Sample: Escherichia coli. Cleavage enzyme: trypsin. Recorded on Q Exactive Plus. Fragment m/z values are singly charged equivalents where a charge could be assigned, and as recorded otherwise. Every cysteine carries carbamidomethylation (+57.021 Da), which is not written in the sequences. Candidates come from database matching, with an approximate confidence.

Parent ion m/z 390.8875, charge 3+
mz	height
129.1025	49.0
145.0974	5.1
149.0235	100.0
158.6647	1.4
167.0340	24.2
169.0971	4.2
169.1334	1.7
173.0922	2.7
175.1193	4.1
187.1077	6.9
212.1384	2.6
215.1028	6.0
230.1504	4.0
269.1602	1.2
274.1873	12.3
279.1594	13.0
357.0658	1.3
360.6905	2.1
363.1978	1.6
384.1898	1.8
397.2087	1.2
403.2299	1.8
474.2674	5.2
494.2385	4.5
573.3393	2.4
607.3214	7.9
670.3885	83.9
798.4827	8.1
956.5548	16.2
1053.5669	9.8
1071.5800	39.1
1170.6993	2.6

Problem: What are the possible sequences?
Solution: VDGTKPVAEVR
Match confidence: confident

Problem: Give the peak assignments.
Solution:
y1	175.1193
y2	274.1873
y3	403.2299
y4	474.2674
y5	573.3393
y6	670.3885
y7	798.4827
y9	956.5548
y10	1071.5800
b2	215.1028
y10-H2O	1053.5669
a2	187.1077
int. TK-H2O	212.1384
int. TK	230.1504
int. PVAE	397.2087